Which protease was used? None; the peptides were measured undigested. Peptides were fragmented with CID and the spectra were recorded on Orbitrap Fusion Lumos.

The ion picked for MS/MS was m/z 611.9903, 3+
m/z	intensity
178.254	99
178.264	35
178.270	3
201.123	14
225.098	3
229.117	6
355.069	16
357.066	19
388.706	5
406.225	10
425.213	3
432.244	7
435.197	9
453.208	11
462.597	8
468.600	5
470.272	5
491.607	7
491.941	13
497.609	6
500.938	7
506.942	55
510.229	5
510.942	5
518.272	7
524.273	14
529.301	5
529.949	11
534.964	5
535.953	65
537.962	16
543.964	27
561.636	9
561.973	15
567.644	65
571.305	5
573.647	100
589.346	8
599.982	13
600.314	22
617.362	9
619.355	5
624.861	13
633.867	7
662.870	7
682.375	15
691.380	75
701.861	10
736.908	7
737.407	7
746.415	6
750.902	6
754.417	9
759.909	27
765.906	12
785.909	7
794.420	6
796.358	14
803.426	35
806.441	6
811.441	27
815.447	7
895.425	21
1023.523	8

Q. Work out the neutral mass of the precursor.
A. 1832.949 Da, where the mass equals 3 times (m/z − 1.00728).

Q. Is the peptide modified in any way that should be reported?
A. No, none to report.

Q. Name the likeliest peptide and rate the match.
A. DLSHGSAQVKGHGKKVAD [0.99]

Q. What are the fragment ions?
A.
y4+: 432.244
y6+ +GK: 617.362
y7+ +H: 754.417
y8+ +G: 811.441
y8++: 406.225
y9++ +K: 470.272
y12++ +AQV: 619.355
y13++ +S: 662.870
y14++ +G: 691.380
y15++ +H: 759.909
y15+++: 506.942
y16++ +S: 803.426
y16+++: 535.953
y17+++ +L: 573.647
b2+ +DL: 229.117
b4+ +SH: 453.208
b5+ +G: 510.229
b8+ +SAQ: 796.358
b9+ +V: 895.425
b10+ +K: 1023.523
b14++: 701.861
b15++ +K: 765.906
b16++ +V: 815.447
y8-NH3+: 794.420
y14-H2O++: 682.375
y15-H2O++: 750.902
b4-H2O+: 435.197
b16-H2O++: 806.441
a2+: 201.123
a4+: 425.213